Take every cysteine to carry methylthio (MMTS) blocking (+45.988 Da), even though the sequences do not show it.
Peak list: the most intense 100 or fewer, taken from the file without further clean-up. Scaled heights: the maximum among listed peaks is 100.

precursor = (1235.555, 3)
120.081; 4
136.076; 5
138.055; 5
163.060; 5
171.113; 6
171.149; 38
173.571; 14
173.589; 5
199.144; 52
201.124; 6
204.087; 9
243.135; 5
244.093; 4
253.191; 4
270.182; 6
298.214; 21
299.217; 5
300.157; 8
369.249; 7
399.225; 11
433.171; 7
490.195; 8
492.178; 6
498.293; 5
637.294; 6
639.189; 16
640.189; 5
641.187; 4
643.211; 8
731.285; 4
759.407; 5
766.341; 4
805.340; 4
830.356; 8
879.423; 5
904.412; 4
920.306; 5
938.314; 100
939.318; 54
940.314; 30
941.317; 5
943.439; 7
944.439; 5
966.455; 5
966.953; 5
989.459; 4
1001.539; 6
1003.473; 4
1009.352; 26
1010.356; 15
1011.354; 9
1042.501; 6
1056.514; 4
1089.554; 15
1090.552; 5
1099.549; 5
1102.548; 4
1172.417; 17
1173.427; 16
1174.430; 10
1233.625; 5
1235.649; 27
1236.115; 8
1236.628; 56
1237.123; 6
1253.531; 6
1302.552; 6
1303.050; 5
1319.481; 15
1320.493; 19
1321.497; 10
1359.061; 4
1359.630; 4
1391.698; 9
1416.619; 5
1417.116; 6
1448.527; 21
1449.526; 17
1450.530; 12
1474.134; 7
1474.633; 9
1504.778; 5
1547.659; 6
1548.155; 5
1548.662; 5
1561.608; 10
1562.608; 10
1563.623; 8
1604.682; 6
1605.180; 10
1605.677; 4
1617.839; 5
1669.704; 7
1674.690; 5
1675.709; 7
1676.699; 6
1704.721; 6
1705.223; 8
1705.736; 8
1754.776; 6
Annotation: 433.171 (y(3)), 490.195 (y(4)), 639.189 (y(5)), 938.314 (y(7)), 1009.352 (y(8)), 1172.417 (y(9)), 1319.481 (y(10)), 1448.527 (y(11)), 1561.608 (y(12)), 1674.690 (y(13)), 199.144 (b(2)), 298.214 (b(3)), 369.249 (b(4)), 498.293 (b(5)), 759.407 (b(7)), 989.459 (b(9)), 1102.548 (b(10)), 966.455 (b(17)^2), 171.149 (a(2)), 171.113 (internal-VA), 243.135 (internal-IE), 244.093 (internal-EN), 270.182 (internal-VVA), 300.157 (internal-VAE), 399.225 (internal-VVAE), 643.211 (internal-P(+15.99)WCGH), 120.081 (imm. F), 136.076 (imm. Y), 299.217 (b(3) M+1), 640.189 (y(5) M+1), 641.187 (y(5) M+2), 939.318 (y(7) M+1), 940.314 (y(7) M+2), 941.317 (y(7) M+3), 966.953 (b(17)^2 M+1), 1010.356 (y(8) M+1), 1011.354 (y(8) M+2), 1173.427 (y(9) M+1), 1174.430 (y(9) M+2), 1320.493 (y(10) M+1), 1321.497 (y(10) M+2), 1449.526 (y(11) M+1), 1450.530 (y(11) M+2), 1562.608 (y(12) M+1), 1563.623 (y(12) M+2)
What it could be:
1. VVVAENFDDIVNEEDKDVLIEFYAP(+15.99)WCGHCK, 0.90
Modifications: oxidation on P25
Explained intensity: 62%
Bond coverage: 18 of 30
Protein: Protein disulfide-isomerase A3 (Pdia3, P27773)
Protein's organism: Mus musculus
Observed mass: 3703.643 Da
Residues the ladder does not order: N6-F7, V11-D17, P25-W26, H29-K31

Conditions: Taxonomy: Mus musculus. Conditions of this sample: material: lacrimal gland; strain: NOR/LtJ (NOD-derived); health: Sjögren's disease model (dry eye); time: 38 weeks of age; extract: urea lysate, S-Trap tryptic digest. Peptides were produced with trypsin as the protease. These are HCD spectra acquired on Orbitrap Fusion ETD.